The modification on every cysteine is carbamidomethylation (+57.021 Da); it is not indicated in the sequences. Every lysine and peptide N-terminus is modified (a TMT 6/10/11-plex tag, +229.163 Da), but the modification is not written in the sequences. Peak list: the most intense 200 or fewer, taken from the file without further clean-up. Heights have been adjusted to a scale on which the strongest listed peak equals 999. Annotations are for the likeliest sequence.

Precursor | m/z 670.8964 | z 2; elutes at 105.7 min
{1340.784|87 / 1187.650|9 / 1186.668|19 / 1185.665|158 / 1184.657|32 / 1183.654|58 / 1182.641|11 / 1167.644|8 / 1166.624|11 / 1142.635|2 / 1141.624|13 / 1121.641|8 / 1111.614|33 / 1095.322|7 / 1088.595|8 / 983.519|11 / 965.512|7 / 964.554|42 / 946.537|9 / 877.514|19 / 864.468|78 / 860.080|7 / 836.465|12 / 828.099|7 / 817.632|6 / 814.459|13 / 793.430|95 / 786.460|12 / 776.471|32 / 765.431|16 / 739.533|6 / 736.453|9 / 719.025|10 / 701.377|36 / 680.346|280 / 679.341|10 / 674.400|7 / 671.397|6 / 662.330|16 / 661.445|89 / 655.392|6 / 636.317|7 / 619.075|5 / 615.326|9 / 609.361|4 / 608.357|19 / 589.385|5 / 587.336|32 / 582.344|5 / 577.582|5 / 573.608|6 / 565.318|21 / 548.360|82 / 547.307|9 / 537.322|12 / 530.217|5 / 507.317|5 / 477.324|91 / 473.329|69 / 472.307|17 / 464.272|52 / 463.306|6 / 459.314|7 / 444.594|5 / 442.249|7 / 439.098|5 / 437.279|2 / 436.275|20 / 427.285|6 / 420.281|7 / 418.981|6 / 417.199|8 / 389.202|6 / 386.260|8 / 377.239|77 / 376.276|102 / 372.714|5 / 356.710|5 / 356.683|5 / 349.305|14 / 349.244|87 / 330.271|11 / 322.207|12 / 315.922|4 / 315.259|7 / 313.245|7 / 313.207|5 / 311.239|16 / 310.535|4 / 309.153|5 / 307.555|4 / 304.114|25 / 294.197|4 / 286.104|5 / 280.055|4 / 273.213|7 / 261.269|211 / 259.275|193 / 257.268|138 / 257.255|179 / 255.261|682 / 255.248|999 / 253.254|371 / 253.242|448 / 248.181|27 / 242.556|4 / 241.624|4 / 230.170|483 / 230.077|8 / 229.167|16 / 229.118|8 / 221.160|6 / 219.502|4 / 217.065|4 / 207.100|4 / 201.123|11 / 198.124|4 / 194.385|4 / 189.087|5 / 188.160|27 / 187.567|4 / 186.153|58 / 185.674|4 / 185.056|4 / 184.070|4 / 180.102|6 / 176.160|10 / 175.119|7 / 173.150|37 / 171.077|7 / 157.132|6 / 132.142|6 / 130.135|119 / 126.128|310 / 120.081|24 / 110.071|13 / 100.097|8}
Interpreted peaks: 120.081 is imm(F), 126.128 is reporter, 130.135 is reporter, 230.170 is whole tag, 286.104 is int. STD-H2O, 304.114 is int. STD, 349.244 is a1, 376.276 is y1, 377.239 is b1, 417.199 is int. STDL, 436.275 is a2, 437.279 is a2 13C, 459.314 is y2-H2O, 464.272 is b2, 477.324 is y2, 537.322 is a3, 547.307 is b3-H2O, 548.360 is y3, 565.318 is b3, 661.445 is y4, 662.330 is b4-H2O, 680.346 is b4, 765.431 is a5, 776.471 is y5, 793.430 is b5, 864.468 is b6, 877.514 is y6, 946.537 is y7-H2O, 964.554 is y7, 965.512 is b7, 1340.784 is precursor
Rank 1: FSTDLATK (confident)
Mass error: +2.2 ppm; Explained intensity: 34%; Bonds covered: 7 of 7; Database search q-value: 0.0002; Source protein: Alpha-mannosidase (MGAL_10B028265, A0A8B6FCA2); Residues whose order the peaks leave open: none

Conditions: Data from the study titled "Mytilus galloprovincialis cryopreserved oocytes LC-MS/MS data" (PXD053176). Species: Mytilus galloprovincialis. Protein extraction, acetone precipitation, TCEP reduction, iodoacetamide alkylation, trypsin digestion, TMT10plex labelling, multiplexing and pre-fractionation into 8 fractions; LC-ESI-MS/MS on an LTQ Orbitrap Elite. Experimental condition: material: oocytes; multiplexed conditions: seawater control, DMSO 1.5 M, ethylene glycol 1.5 M, each cryoprotectant with flash freezing or monitored slow freezing; fraction: 6. Proteolysis was carried out with trypsin. The measurements were made on LTQ Orbitrap Elite.